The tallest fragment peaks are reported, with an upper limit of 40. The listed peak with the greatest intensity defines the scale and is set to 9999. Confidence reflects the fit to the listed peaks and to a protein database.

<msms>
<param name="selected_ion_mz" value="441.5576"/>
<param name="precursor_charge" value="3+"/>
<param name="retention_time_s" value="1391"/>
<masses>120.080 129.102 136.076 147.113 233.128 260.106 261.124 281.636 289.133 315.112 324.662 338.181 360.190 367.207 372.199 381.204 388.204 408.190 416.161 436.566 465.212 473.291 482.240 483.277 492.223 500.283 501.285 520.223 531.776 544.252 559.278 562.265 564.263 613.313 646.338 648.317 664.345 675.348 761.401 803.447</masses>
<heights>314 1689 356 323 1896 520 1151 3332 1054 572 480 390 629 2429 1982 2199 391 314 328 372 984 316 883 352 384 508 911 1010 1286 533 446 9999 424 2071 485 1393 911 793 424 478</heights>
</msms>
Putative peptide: PYVC[Carbamidomethyl]KLPGC[Carbamidomethyl]TK
Conf.: confident, 99%
Modifications: carbamidomethylation on C4 and carbamidomethylation on C9; Calculated mass: 1321.6523 Da; Mass error: -1.0 ppm; Matched intensity: 85%; Bond coverage: 9 of 10
Ion assignments:
y1-H2O	129.102
immonium Y	136.076
y1	147.113
a2	233.128
int(VC[Carbamidomethyl])	260.106
b2	261.124
y5 2+	281.636
int(C[Carbamidomethyl]K)	289.133
int(PGC[Carbamidomethyl])	315.112
b5 2+	324.662
y6 2+	338.181
b3	360.190
b6-H2O 2+	372.199
b6 2+	381.204
int(VC[Carbamidomethyl]K)	388.204
y3	408.190
int(PGC[Carbamidomethyl]T)	416.161
y4	465.212
y8 2+	482.240
int(VC[Carbamidomethyl]KL)	501.285
b4	520.223
y9 2+	531.776
y5-H2O	544.252
y5	562.265
y10 2+	613.313
b5	648.317
y6	675.348
b6	761.401
y7	803.447

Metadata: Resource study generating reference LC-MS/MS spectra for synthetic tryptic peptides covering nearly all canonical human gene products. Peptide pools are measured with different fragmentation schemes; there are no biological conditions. Sample details: run type: standard. Tandem mass spectra were obtained by HCD. The peptides are synthetic standards.